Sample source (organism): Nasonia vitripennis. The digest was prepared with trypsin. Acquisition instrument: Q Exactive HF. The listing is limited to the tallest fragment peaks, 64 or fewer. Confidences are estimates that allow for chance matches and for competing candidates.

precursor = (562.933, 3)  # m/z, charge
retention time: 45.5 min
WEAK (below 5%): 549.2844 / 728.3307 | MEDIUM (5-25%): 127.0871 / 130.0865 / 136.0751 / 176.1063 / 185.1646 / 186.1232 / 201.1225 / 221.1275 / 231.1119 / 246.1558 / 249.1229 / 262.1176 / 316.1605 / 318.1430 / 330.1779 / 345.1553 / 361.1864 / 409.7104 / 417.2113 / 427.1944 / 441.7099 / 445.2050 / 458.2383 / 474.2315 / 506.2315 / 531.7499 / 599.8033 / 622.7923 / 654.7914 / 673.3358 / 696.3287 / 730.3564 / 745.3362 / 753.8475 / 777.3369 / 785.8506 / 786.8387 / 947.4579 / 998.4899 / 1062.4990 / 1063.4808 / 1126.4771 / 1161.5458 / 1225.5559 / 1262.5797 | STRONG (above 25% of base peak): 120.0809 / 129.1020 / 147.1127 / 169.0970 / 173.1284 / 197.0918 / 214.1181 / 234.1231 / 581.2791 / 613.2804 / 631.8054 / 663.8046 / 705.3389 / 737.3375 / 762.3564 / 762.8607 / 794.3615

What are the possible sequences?
VNFTVDEIRGM[Oxidation]M[Oxidation]DK
Probability: 99%

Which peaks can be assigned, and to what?
214.1181 is b2; 705.3389 is y12-CH4SO²⁺; 737.3375 is y12²⁺; 663.8046 is y11²⁺; 631.8054 is y11-CH4SO²⁺; 613.2804 is y10²⁺; 120.0809 is imm. F; 581.2791 is y10-CH4SO²⁺; 197.0918 is b2-NH3; 794.3615 is y13²⁺; 762.8607 is y13-CH4SO²⁺ isotope; 762.3564 is y13-CH4SO²⁺; 129.1020 is y1-H2O; 173.1284 is int(TV-CO); 147.1127 is y1; 234.1231 is int(NF-CO); 785.8506 is y13-NH3²⁺; 186.1232 is a2; 249.1229 is int(FT); 221.1275 is int(FT-CO); 506.2315 is y8²⁺; 1126.4771 is y9; 445.2050 is b4-NH3; 441.7099 is y7²⁺; 262.1176 is int(NF); 1225.5559 is y10; 361.1864 is b3; 201.1225 is int(TV); 231.1119 is int(FT-H2O); 474.2315 is y8-CH4SO²⁺; 130.0865 is y1-NH3; 409.7104 is y7-CH4SO²⁺; 947.4579 is y8-CH4SO; 728.3307 is y12-H2O²⁺

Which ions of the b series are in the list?
b2 and b3.